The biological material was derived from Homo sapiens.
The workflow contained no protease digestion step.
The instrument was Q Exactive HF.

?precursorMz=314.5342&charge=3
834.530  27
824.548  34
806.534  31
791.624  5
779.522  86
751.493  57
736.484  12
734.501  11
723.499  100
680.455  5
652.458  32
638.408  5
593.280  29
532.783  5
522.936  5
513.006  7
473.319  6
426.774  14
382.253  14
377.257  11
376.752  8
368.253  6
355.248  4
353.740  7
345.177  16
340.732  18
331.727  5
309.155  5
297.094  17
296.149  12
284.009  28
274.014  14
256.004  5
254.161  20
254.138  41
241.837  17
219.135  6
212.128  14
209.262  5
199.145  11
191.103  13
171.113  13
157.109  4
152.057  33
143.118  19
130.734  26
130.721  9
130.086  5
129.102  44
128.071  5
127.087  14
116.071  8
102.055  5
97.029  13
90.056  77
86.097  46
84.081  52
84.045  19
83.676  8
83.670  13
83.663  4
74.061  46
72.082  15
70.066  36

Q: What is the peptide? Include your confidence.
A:
#1 RPKKGLATA, 98%

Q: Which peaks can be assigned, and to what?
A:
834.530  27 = b8-H2O
824.548  34 = ?
806.534  31 = ?
791.624  5 = ?
779.522  86 = ?
751.493  57 = b7
736.484  12 = ?
734.501  11 = ?
723.499  100 = a7
680.455  5 = b6
652.458  32 = a6
638.408  5 = ?
593.280  29 = ?
532.783  5 = ?
522.936  5 = ?
513.006  7 = ?
473.319  6 = ?
426.774  14 = b8 2+
382.253  14 = b3
377.257  11 = ?
376.752  8 = ?
368.253  6 = ?
355.248  4 = ?
353.740  7 = ?
345.177  16 = ?
340.732  18 = b6 2+
331.727  5 = b6-H2O 2+
309.155  5 = ?
297.094  17 = ?
296.149  12 = ?
284.009  28 = ?
274.014  14 = ?
256.004  5 = ?
254.161  20 = b2
254.138  41 = ?
241.837  17 = ?
219.135  6 = ?
212.128  14 = ?
209.262  5 = ?
199.145  11 = ?
191.103  13 = y2
171.113  13 = ?
157.109  4 = ?
152.057  33 = ?
143.118  19 = ?
130.734  26 = ?
130.721  9 = ?
130.086  5 = ?
129.102  44 = ?
128.071  5 = ?
127.087  14 = ?
116.071  8 = ?
102.055  5 = ?
97.029  13 = ?
90.056  77 = y1
86.097  46 = immonium L/I
84.081  52 = immonium K-NH3
84.045  19 = ?
83.676  8 = ?
83.670  13 = ?
83.663  4 = ?
74.061  46 = immonium T
72.082  15 = ?
70.066  36 = immonium P

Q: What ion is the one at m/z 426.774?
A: The ion b8 2+ accounts for m/z 426.774: the first 8 residues (RPKKGLAT), charge 2+.

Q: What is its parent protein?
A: Histone lysine demethylase PHF8 (PHF8, Q9UPP1), residues 1034 to 1042.

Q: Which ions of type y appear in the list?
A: y1 and y2.

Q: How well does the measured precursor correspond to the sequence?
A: With a calculated m/z of 314.5345, the error comes to -1.1 ppm.